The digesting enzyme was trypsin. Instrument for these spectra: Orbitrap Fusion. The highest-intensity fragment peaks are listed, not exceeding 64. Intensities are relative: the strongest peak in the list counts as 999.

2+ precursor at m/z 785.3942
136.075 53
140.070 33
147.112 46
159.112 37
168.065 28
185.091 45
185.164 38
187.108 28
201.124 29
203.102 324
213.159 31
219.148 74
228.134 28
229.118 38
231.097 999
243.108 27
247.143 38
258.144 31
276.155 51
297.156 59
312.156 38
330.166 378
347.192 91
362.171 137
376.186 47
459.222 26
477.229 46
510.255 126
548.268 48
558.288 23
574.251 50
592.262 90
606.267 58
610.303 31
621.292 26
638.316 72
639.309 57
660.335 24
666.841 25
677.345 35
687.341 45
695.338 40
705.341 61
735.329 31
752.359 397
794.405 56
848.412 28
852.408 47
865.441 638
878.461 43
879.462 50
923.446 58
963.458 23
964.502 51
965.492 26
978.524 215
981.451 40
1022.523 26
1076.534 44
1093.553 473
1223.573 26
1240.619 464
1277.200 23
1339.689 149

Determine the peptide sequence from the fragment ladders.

The precursor ion (m/z 785.3942, charge 2+) has a neutral mass of 1568.774 Da.

The y series is read from the C-terminus and starts from water plus a proton (19.018):
y1 147.112: +128.094 = K
y2 276.155: +129.043 = E
y3 347.192: +71.037 = A
y4 510.255: +163.063 = Y
y5 638.316: +128.061 = Q
y6 752.359: +114.043 = N
y7 865.441: +113.082 = L/I
y8 978.524: +113.083 = L/I
y9 1093.553: +115.029 = D
y10 1240.619: +147.066 = F
y11 1339.689: +99.070 = V
Gap between the last y ion and the whole peptide (MH+): 230.09 = possibly E + T, or M + V (order not shown)

b ladder, starting at 1.007 for a proton, read from the N-terminus:
b2 231.097: +230.090 = possibly E + T, or M + V (order not shown)
b3 330.166: +99.069 = V
b4 477.229: +147.063 = F
b5 592.262: +115.033 = D
b6 705.341: +113.079 = L/I

From these steps alone: (230.090 Da)VFDLLNQYAEK. Mass does not tell L from I, so L stands for either.

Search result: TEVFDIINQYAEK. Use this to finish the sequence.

230.090 Da is TE, whose residues add up to 230.090.
Total: 1568.772 Da calculated, 1568.774 Da from the precursor.

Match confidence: 0.99
Peaks accounted for:
* 147.112 = y1
* 276.155 = y2
* 347.192 = y3
* 510.255 = y4
* 638.316 = y5
* 752.359 = y6
* 865.441 = y7
* 978.524 = y8
* 1093.553 = y9
* 1240.619 = y10
* 1339.689 = y11
* 231.097 = b2
* 330.166 = b3
* 477.229 = b4
* 592.262 = b5
* 705.341 = b6
* 258.144 = y2-H2O
* 621.292 = y5-NH3
* 735.329 = y6-NH3
* 848.412 = y7-NH3
* 1076.534 = y9-NH3
* 312.156 = b3-H2O
* 459.222 = b4-H2O
* 574.251 = b5-H2O
* 687.341 = b6-H2O
* 203.102 = a2
* 677.345 = a6
* 201.124 = internal EV-CO
* 219.148 = internal VF-CO
* 228.134 = internal IN
* 229.118 = internal EV
* 243.108 = internal NQ
* 247.143 = internal VF
* 362.171 = internal VFD
* 376.186 = internal EVF
* 136.075 = imm Y